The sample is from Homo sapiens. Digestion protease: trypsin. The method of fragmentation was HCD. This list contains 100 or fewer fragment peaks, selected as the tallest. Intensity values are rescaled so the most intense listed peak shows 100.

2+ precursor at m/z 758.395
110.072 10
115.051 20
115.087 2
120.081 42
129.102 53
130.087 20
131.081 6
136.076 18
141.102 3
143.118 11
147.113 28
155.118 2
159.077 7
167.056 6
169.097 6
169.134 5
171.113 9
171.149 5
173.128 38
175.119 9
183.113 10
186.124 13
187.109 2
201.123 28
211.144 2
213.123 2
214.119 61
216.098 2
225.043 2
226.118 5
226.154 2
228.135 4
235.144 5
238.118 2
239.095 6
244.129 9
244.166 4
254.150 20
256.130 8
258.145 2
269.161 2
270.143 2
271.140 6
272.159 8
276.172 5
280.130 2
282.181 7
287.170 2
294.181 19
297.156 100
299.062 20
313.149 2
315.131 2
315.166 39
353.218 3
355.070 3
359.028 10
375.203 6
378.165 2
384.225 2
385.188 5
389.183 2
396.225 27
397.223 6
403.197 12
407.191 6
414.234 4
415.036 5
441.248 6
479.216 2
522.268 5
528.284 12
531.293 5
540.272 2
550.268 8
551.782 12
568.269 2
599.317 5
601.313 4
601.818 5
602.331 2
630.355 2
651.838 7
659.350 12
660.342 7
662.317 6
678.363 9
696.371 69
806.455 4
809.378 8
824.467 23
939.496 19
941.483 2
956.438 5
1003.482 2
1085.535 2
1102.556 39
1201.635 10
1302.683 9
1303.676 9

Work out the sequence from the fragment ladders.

The neutral mass of the precursor (m/z 758.395, 2+) is 1514.775 Da.

y series (read from the C-terminus; start 19.018, water plus a proton):
y1 147.113: +128.095 = K
y2 294.181: +147.068 = F
y3 441.248: +147.067 = F
y4 528.284: +87.036 = S
y5 599.317: +71.033 = A
y6 696.371: +97.054 = P
y7 824.467: +128.096 = K
y8 939.496: +115.029 = D
y9 1102.556: +163.060 = Y
y10 1201.635: +99.079 = V
y11 1302.683: +101.048 = T
Subtract the last y ion from the whole peptide (MH+): 213.10 = perhaps N + V (order unknown)

The b series is read from the N-terminus and starts from a proton (1.007):
b? 115.051: +114.044 = perhaps N, or G + G
b? 214.119: +99.068 = V
b? 315.166: +101.047 = T
b? 414.234: +99.068 = V

Reading, N- to C-terminus: <114.044>VTVYDKPASFFK (unresolved stretches are given as masses).

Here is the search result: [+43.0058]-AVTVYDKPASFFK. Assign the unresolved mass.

[+43.0058]-A weighs 114.043, for the gap of 114.044.
Total: 1514.777 Da calculated, 1514.775 Da from the precursor.

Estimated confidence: 99%
Assigned peaks:
y1+ +K	147.113
y2+ +F	294.181
y3+ +F	441.248
y4+ +S	528.284
y5+ +A	599.317
y6+ +P	696.371
y7+ +K	824.467
y8+ +D	939.496
y9+ +Y	1102.556
y9++	551.782
y10+ +V	1201.635
y10++	601.313
y11+ +T	1302.683
y11++	651.838
b1+ +[+43.0058]-A	115.051
b2+ +V	214.119
b3+ +T	315.166
b4+ +V	414.234
y1-H2O+	129.102
y1-NH3+	130.087
y2-H2O+	276.172
y6-H2O+	678.363
y7-H2O+	806.455
y9-NH3+	1085.535
b3-H2O+	297.156
b4-H2O+	396.225
a2+	186.124
a3+	287.170
AS-CO internal	131.081
PA-CO internal	141.102
AS internal	159.077
PA internal	169.097
VT-CO internal	173.128
VT-H2O internal	183.113
VT internal	201.123
KP internal	226.154
PAS-H2O internal	238.118
DK internal	244.129
PAS internal	256.130
VYD internal	378.165
KPAS internal	384.225
PASF internal	403.197
YDK internal	407.191
TVYD internal	479.216
PASFF internal	550.268
F immonium	120.081
Y immonium	136.076
y10++ iso1	601.818
y11+ iso1	1303.676